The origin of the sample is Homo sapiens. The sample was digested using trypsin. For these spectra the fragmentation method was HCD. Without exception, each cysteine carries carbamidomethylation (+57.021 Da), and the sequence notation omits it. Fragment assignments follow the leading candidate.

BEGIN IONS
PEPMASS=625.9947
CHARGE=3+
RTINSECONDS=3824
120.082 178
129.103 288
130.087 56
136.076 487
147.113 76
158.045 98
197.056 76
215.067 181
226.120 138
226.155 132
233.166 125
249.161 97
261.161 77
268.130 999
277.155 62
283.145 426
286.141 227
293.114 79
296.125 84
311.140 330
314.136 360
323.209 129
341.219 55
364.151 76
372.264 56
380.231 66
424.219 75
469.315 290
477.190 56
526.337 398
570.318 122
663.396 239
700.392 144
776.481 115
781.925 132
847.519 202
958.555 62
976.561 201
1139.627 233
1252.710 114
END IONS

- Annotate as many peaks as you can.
  - F immonium, 120.08
- y1-H2O, 129.10
- y1-NH3, 130.09
- Y immonium, 136.08
- y1, 147.11
- b1, 158.05
- b2-H2O, 197.06
- b2, 215.07
- int PK, 226.16
- int FL-CO, 233.17
- int LY-CO, 249.16
- int FL, 261.16
- int LY, 277.16
- int YF-CO, 283.15
- a3, 286.14
- int YE, 293.11
- b3-H2O, 296.13
- int YF, 311.14
- b3, 314.14
- int PPK, 323.21
- int YEA, 364.15
- y3, 372.26
- y7-NH3++, 380.23
- y4, 469.32
- y5, 526.34
- y10++, 570.32
- y6, 663.40
- y12++, 700.39
- y7, 776.48
- y13++, 781.93
- y8, 847.52
- y9-H2O, 958.56
- y9, 976.56
- y10, 1139.63
- y11, 1252.71

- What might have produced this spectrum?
  [Acetyl]-DGVYFLYEALHGPPKK (0.99)

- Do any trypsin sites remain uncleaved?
  Yes, 1: after K15.

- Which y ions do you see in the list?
  y1, y3, y4, y5, y6, y7, y8, y9, y10, y11, y12 and y13.